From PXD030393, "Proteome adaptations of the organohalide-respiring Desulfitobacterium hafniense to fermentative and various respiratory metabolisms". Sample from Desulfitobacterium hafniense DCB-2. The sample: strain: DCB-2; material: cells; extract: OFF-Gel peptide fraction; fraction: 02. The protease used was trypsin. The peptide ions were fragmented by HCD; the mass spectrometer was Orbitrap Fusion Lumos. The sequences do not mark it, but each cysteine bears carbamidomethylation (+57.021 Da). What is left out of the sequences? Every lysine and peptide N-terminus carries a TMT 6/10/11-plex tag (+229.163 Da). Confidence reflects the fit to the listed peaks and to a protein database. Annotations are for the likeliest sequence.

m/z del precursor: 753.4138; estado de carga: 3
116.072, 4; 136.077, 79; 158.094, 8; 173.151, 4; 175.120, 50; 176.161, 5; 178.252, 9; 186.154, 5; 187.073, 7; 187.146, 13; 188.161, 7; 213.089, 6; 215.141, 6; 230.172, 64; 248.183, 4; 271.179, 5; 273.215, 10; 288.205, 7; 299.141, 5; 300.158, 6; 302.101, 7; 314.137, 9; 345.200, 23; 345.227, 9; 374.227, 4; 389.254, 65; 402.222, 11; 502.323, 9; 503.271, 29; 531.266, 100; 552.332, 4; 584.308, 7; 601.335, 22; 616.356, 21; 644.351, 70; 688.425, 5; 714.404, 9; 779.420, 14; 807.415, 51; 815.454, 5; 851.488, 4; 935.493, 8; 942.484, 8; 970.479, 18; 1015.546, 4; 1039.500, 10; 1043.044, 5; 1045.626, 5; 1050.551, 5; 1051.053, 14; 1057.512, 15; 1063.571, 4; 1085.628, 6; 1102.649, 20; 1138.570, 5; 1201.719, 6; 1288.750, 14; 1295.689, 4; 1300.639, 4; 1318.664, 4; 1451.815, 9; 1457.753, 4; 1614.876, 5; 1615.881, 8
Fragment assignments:
* 136.077 = immonium Y
* 158.094 = y1-NH3
* 175.120 = y1
* 187.073 = int(GE)
* 187.146 = int(TI-CO)
* 213.089 = int(PD)
* 215.141 = int(TI)
* 230.172 = tag ion
* 271.179 = y2-NH3
* 288.205 = y2
* 300.158 = int(GEI)
* 314.137 = int(PDT)
* 345.200 = b1
* 374.227 = a2
* 389.254 = y3
* 402.222 = b2
* 502.323 = int(GSK)
* 503.271 = a3
* 531.266 = b3
* 584.308 = y5-NH3
* 601.335 = y5
* 616.356 = a4
* 644.351 = b4
* 779.420 = a5
* 807.415 = b5
* 935.493 = b13++
* 942.484 = a6
* 970.479 = b6
* 1039.500 = b7-H2O
* 1045.626 = y7
* 1057.512 = b7
* 1085.628 = y8-NH3
* 1102.649 = y8
* 1138.570 = b8-H2O
* 1201.719 = y9
* 1288.750 = y10
* 1300.639 = b10
* 1451.815 = y11
* 1614.876 = y12
* 1615.881 = y12 iso1
Assignment: DGEIYYSVGSKPDTIR
Estimated confidence: 99%
Not ruled out: none
Mods: only the fixed ones
Monoisotopic mass: 2257.1996 Da
Share of listed intensity explained: 86%
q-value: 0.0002
Protein match: DUF3893 domain-containing protein (Dhaf_0647, B8FVS6)
Residues: 722-737
Observed mass: 2257.220 Da
Stretches of unproven order: P12-D13